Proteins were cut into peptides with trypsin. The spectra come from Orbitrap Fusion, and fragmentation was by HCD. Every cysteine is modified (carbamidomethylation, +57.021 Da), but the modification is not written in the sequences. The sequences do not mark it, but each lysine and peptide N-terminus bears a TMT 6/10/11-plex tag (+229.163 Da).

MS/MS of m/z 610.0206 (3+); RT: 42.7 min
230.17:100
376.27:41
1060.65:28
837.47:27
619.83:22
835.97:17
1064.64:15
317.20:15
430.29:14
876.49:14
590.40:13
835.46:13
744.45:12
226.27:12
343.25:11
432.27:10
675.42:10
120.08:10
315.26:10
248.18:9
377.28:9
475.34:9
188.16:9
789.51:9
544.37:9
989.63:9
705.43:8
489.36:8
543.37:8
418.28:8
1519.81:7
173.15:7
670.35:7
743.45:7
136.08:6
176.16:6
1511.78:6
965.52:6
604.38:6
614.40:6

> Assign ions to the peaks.
y1 376.27, y2 489.36, y3 590.40, y4 705.43, y6 965.52, b3++ 432.27, b6++ 619.83, b7++ 670.35, imm F 120.08, tag ion 230.17

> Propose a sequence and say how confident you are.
{"FKEMEDTIK": 0.99}

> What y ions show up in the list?
y1, y2, y3, y4 and y6.

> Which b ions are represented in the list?
b3, b6 and b7.

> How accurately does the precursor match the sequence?
Compared with the calculated m/z (610.0213), the error amounts to -1.1 ppm.